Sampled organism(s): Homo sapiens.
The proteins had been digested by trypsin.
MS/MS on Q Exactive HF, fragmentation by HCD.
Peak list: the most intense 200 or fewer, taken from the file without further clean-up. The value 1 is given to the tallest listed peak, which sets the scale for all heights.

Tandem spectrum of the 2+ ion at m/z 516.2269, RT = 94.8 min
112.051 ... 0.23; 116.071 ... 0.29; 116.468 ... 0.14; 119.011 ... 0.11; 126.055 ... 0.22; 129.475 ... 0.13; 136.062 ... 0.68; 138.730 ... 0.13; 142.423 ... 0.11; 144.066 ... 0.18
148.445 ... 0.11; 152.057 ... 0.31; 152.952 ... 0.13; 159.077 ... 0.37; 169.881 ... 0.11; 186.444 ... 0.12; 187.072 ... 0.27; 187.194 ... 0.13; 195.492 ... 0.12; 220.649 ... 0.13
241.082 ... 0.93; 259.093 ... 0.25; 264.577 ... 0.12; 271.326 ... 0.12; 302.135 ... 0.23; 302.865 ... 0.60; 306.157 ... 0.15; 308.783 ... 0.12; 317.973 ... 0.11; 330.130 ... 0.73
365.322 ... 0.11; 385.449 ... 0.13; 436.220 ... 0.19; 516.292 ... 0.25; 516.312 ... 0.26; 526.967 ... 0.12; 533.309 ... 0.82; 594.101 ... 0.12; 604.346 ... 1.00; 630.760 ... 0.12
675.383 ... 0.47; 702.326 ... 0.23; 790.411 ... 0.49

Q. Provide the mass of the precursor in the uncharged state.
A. Take the m/z, subtract 1.00728, multiply what remains by 2, and you get 1030.439 Da.

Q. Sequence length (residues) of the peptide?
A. 9 amino acid residues.

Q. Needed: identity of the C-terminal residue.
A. K = lysine.

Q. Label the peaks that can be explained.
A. 702.326 (y6); 144.066 (b1); 259.093 (b2); 330.130 (b3); 533.309 (y5-98); 604.346 (y6-98); 675.383 (y7-98); 790.411 (y8-98); 241.082 (b2-18); 116.071 (a1); 302.135 (a3); 159.077 (int DA-28); 187.072 (int DA)

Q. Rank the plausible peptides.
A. (ac)-TDAAVS(ph)FAK, probability 0.99

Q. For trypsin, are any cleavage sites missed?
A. No missed sites.

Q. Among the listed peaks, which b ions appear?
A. b1, b2 and b3.